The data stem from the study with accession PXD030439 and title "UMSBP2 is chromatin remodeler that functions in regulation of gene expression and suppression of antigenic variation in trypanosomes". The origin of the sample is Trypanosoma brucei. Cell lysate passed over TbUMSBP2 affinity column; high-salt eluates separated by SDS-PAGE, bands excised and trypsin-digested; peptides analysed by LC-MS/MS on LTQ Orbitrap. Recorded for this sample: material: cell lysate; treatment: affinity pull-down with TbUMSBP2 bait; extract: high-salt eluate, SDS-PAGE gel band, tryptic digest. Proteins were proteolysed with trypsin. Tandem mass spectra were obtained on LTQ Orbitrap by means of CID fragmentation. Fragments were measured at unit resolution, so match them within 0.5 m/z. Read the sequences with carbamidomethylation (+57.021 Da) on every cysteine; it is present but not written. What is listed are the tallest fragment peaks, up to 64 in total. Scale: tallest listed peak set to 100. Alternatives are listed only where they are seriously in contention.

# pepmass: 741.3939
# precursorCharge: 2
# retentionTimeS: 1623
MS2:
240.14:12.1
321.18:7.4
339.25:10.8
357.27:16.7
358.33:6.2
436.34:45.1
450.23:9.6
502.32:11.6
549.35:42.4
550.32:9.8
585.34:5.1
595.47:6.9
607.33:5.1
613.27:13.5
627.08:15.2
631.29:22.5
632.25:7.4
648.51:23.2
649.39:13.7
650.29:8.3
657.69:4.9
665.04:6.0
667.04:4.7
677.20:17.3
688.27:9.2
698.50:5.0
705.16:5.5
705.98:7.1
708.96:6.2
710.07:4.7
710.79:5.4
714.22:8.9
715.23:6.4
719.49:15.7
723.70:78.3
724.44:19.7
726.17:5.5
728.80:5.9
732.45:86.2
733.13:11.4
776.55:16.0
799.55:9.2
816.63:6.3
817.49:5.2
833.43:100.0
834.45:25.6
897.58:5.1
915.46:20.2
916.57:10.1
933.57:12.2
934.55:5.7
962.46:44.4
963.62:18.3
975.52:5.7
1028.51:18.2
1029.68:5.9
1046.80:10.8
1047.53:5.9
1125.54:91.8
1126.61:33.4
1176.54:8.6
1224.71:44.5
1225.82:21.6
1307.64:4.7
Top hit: EKVYEGQVLFNR (almost certain)
Modified residues: none; Formula: C67H104N18O20; Calculated mass: 1480.7674 Da; Mass error: +3.9 ppm; Cleavages seen: 10 of 11; From protein: Inosine-5'-monophosphate dehydrogenase (P50098); Measured neutral mass: 1480.773 Da; Stretches of unproven order: F10-N11
Ions assigned: {"240.14": "b(2)-18", "339.25": "b(3)-18", "357.27": "b(3)", "436.34": "y(3)", "502.32": "b(4)-18", "549.35": "y(4)", "550.32": "y(4) iso1", "631.29": "b(5)-18", "648.51": "y(5)", "649.39": "b(5)", "677.20": "y(11)(2+)", "732.45": "precursor-18(2+)", "776.55": "y(6)", "833.43": "y(7)", "915.46": "b(8)-18", "916.57": "b(8)-18 iso1", "933.57": "b(8)", "934.55": "b(8) iso1", "962.46": "y(8)", "963.62": "y(8) iso1", "1028.51": "b(9)-18", "1125.54": "y(9)", "1126.61": "y(9) iso1", "1224.71": "y(10)", "1225.82": "y(10) iso1", "1307.64": "b(11)"}